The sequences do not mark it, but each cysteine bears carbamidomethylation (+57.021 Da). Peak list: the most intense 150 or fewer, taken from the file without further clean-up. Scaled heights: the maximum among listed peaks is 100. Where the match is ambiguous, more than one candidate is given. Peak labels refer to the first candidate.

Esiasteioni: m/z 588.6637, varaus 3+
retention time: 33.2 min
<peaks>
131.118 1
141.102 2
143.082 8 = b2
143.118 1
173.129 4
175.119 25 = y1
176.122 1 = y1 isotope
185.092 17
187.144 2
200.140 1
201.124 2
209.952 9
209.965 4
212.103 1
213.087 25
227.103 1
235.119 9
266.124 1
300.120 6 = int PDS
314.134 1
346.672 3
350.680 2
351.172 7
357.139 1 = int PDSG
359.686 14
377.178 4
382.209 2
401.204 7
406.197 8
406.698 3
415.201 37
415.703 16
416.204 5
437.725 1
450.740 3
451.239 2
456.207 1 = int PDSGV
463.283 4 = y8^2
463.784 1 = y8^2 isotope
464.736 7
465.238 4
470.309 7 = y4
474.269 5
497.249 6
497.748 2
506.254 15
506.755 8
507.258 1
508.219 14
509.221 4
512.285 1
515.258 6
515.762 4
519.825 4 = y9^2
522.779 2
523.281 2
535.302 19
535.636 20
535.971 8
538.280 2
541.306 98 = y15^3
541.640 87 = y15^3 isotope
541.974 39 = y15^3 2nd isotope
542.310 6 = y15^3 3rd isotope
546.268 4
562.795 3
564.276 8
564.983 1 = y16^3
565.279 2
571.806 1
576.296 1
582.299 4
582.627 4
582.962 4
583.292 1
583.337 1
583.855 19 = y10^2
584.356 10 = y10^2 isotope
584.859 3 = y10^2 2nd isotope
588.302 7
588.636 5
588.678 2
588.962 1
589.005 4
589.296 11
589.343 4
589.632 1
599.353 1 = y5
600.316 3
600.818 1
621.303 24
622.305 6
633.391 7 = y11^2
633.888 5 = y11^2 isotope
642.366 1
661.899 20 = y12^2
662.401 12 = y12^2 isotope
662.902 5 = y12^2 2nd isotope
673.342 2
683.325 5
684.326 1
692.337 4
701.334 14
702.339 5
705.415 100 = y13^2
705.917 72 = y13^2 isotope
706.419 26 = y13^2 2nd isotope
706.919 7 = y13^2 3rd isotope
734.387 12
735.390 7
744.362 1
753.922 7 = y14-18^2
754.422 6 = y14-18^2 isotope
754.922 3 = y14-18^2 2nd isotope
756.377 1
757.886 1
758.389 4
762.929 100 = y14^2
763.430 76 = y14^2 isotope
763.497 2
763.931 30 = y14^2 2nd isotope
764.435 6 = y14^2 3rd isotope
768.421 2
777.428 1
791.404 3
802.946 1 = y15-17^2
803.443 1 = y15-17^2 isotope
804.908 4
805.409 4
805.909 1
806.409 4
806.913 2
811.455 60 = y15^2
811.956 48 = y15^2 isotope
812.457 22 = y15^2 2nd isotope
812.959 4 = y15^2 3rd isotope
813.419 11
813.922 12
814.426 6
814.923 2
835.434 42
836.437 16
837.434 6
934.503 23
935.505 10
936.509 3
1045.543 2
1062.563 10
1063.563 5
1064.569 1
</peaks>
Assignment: AAPDSGVQIVAREPVVR
Estimated probability: 0.99
Molecular formula: C76H130N24O24
Calculated mass: 1762.9690 Da
Mass error: +0.2 ppm
Explained intensity: 59%
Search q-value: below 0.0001
Observed mass: 1762.969 Da

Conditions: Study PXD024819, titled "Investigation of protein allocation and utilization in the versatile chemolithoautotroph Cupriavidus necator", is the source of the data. In terms of species, the sample is from Cupriavidus necator H16. Conditions of this sample: strain: H16 (DSM 428); genome: GCA_000009285.2; material: whole cells; setting: chemostat steady state; medium: minimal medium, ammonium limitation (fructose carbon source); dilution rate: 0.20 per hour. Proteins were digested with trypsin. Recorded with HCD fragmentation (instrument: Q Exactive HF).